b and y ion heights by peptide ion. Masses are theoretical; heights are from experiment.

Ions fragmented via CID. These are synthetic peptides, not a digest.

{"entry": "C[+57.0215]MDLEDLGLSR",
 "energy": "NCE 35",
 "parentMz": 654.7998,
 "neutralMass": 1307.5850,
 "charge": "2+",
 "mz": [1148.5616,1134.4806,1047.4485,1017.5211,934.3645,902.4942,877.3430,789.4101,764.2590,660.3675,649.2320,545.3406,520.1894,509.2642,451.7507,432.2565,407.1053,395.2087,375.2350,292.0784,273.1739,262.1510],
 "intensity": [3,7,35,87,14,38,23,100,26,24,1,57,35,4,5,66,61,5,13,13,7,21],
 "assignment": ["y10","b10","b9","y9","b8","y8","b7","y7","b6","y6","b5","y5","b4","y9^2","y8^2","y4","b3","y7^2","y3","b2","y5^2","y2"]}

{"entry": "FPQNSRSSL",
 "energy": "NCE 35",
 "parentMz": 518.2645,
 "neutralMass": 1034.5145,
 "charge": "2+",
 "mz": [904.4272,888.4534,817.3951,791.4006,730.3631,663.3420,574.2620,549.2991,487.2299,462.2671,452.7172,444.7303,409.2012,396.2039,373.1870,365.6852,332.1747,306.1660,275.1532,245.1284,219.1339],
 "intensity": [1,3,1,21,2,17,1,6,3,11,9,100,1,5,2,1,1,1,1,5,1],
 "assignment": ["b8","y8","b7","y7","b6","y6","b5","y5","b4","y4","b8^2","y8^2","b7^2","y7^2","b3","b6^2","y6^2","y3","y5^2","b2","y2"]}

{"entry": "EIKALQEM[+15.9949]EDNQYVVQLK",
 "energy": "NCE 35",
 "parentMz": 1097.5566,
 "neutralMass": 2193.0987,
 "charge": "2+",
 "mz": [1951.9794,1934.9164,1823.8844,1806.8578,1752.8473,1707.7894,1639.7632,1608.7211,1511.7046,1445.6577,1382.6620,1317.5991,1235.6266,1203.5562,1106.5841,1088.5293,1024.5039,991.5571,976.4933,967.9619,959.4866,912.4459,903.9326,877.5142,854.3984,820.3853,812.4512,804.8641,756.3560,749.4556,723.3325,691.8347,683.4086,659.3032,618.3170,602.2817,586.3923,555.3501,544.7682,487.3239,442.2660,388.2554,371.2289],
 "intensity": [1,6,22,27,21,24,28,11,38,9,41,6,28,43,19,100,29,92,67,11,10,4,9,17,9,1,13,2,1,27,2,1,14,1,2,1,23,14,1,57,14,24,18],
 "assignment": ["y16","b16","y15","b15","y14","b14","y13","b13","y12","b12","y11","b11","y10","b10","y9","b9","b17^2","y8","y16^2","b16^2","b8","y15^2","b15^2","y7","b14^2","y13^2","b7","b13^2","y12^2","y6","b12^2","y11^2","b6","b11^2","y10^2","b10^2","y5","b5","b9^2","y4","b4","y3","b3"]}

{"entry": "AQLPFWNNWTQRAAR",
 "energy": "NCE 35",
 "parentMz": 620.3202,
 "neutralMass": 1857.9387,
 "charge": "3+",
 "mz": [1386.6589,1258.6003,1157.5527,1116.5657,1002.5228,971.4734,894.4581,888.4799,857.4304,842.9208,830.4288,807.4022,773.8867,771.8837,743.3875,725.3604,702.4006,651.8262,601.3528,558.7865,557.3082,501.7650,473.2943,444.7436,410.2398,351.7039,317.1932,313.1870,301.1801,246.1561,237.1508,200.1030,175.1190],
 "intensity": [1,1,1,1,1,1,1,1,1,2,78,1,100,1,1,3,1,3,1,3,1,1,1,1,1,1,1,15,1,1,1,13,1],
 "assignment": ["b11","b10","b9","y9","y8","b8","y14^2","y7","b7","b14^2","y13^2","b13^2","y12^2","b12^2","b6","y11^2","y6","y10^2","y5","y9^2","b5","y8^2","y4","y7^2","b4","y6^2","y3","b3","y5^2","y2","y4^2","b2","y1"]}

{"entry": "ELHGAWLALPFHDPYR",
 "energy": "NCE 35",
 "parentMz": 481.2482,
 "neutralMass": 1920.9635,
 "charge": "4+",
 "mz": [991.5359,931.4421,878.4519,834.3893,807.4148,792.9016,707.8669,694.3307,687.3209,618.3322,614.8273,598.3143,583.2912,558.2853,550.2620,522.7667,508.2514,496.5858,496.2716,472.2471,466.2247,458.2435,439.7296,437.2143,435.2350,417.6983,410.2206,404.2110,380.1928,372.5259,348.8469,347.6690,344.1641,338.1823,311.1522,275.6346,254.6293,243.1339,218.1212,175.1190],
 "intensity": [1,1,6,1,3,1,1,6,1,1,16,1,1,100,1,30,1,12,12,4,98,1,8,1,2,1,11,11,1,6,5,3,1,1,9,1,1,1,1,1],
 "assignment": ["b9","y7","b8","y6","b7","b14^2","y11^2","b6","y5","b11^2","y10^2","y15^3","b15^3","y9^2","y4","y8^2","b5","b13^3","b9^2","y11^3","y7^2","b12^3","b8^2","b4","y3","y6^2","y10^3","b7^2","b3","y9^3","y8^3","b6^2","y5^2","y2","y7^3","y4^2","b5^2","b2","y3^2","y1"]}

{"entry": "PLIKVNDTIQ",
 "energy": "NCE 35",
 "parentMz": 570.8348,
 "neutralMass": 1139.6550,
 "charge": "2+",
 "mz": [1043.6095,994.5931,930.5255,881.5091,817.4414,780.4614,689.3464,665.4344,590.2780,551.3915,522.3084,497.8002,476.2351,465.7664,452.3231,441.2582,409.2243,390.7343,361.2082,333.2209,324.2282,276.1994,260.1605,211.1441],
 "intensity": [2,100,18,18,9,8,3,7,2,7,1,16,4,1,4,5,1,1,2,1,4,1,7,6],
 "assignment": ["y9","b9","y8","b8","y7","b7","y6","b6","y5","b5","y9^2","b9^2","y4","y8^2","b4","b8^2","y7^2","b7^2","y3","b6^2","b3","b5^2","y2","b2"]}

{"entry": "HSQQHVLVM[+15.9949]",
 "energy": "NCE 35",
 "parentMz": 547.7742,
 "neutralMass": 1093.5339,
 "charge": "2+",
 "mz": [957.4822,929.4952,870.4502,830.4268,742.3916,717.3427,618.2743,614.3331,481.2154,479.2448,477.2741,465.2512,435.7287,415.7170,378.2057,371.6995,359.1750,353.1568,309.6408,307.6702,265.1216,241.1113,225.0982,166.0532],
 "intensity": [5,31,4,39,2,35,11,5,9,2,9,100,1,70,20,1,22,1,4,1,34,1,3,20],
 "assignment": ["y8","b8","y7","b7","y6","b6","b5","y5","b4","y8^2","y4","b8^2","y7^2","b7^2","y3","y6^2","b6^2","b3","b5^2","y5^2","y2","b4^2","b2","y1"]}

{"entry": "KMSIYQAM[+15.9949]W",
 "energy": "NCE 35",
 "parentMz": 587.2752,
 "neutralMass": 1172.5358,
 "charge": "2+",
 "mz": [1045.4481,969.4532,914.4077,827.3756,822.4178,751.3807,714.2916,623.3221,551.2283,485.2303,460.2588,423.1697,411.7126,376.1940,352.1326,347.1747,312.1647,260.1427,205.0972],
 "intensity": [1,100,8,7,39,43,58,31,24,16,46,28,3,1,25,6,1,5,20],
 "assignment": ["y8","b8","y7","y6","b7","b6","y5","b5","y4","b8^2","b4","y3","b7^2","b6^2","y2","b3","b5^2","b2","y1"]}

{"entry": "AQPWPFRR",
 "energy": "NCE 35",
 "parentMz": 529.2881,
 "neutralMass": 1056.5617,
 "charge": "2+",
 "mz": [883.4573,858.4733,761.4205,727.3562,580.2878,575.3412,483.2350,478.2885,442.2323,429.7403,381.2139,331.2201,297.1557,288.1743,200.1030,175.1190],
 "intensity": [11,20,3,1,1,21,4,3,5,100,3,1,2,5,7,10],
 "assignment": ["b7","y6","y5","b6","b5","y4","b4","y3","b7^2","y6^2","y5^2","y2","b3","y4^2","b2","y1"]}

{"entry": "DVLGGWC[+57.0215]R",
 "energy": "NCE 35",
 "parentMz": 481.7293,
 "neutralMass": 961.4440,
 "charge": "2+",
 "mz": [788.3396,748.3559,635.2719,628.3090,578.2504,521.2289,442.2296,424.2158,385.2082,374.6816,335.1496,328.1867,318.1396,289.6288,215.1026,175.1190],
 "intensity": [4,73,94,3,24,9,7,2,14,100,6,31,1,1,43,2],
 "assignment": ["b7","y6","y5","b6","y4","y3","b5","y7^2","b4","y6^2","y2","b3","y5^2","y4^2","b2","y1"]}